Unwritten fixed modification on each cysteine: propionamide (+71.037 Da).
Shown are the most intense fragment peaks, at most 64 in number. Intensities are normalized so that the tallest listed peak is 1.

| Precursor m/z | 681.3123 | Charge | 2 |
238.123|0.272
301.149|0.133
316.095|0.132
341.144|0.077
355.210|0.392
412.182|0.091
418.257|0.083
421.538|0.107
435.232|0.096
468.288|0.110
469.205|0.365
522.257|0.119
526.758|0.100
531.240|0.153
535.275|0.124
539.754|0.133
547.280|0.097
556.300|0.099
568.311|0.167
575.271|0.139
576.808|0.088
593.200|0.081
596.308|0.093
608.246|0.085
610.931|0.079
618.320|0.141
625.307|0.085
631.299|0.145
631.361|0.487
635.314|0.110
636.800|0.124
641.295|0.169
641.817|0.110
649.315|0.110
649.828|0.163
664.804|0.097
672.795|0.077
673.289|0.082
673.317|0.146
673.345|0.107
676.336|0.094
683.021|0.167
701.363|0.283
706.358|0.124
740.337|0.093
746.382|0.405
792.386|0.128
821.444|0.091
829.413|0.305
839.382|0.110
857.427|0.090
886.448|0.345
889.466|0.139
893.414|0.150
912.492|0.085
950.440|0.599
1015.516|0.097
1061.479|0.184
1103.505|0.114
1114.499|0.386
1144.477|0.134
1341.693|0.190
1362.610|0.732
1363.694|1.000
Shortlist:
1. (-17.03)-QTAQGM(+15.99)DYLHAK 99%
Precursor error: +1.4 ppm
Explained intensity: 35%
Precursor neutral mass: 1360.610 Da
Order not fixed by the main ion series: Q1-T2, A11-K12
Identified fragments:
y_3+	355.21
y_4+	468.29
y_5+	631.36
y_6+	746.38
y_7+	893.41
y_8+	950.44
y_9++	539.75
y_10++	575.27
b_4+	412.18
b_5+	469.21
b_10+	1144.48
y_8-CH4SO+	886.45
y_9-NH3+	1061.48
y_9-NH3++	531.24
p-CH4SO++	649.32
p-NH3++	672.80
internal-TAQ	301.15

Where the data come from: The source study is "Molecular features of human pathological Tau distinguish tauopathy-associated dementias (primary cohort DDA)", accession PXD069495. organism=Homo sapiens. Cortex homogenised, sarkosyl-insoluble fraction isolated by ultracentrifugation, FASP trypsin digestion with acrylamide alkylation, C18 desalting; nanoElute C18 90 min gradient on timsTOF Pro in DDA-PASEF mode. Conditions of this sample: material: cerebral cortex; clinical group: chronic traumatic encephalopathy; extract: sarkosyl-insoluble fraction. Protease for the digest: trypsin. For these measurements the instrument was timsTOF Pro.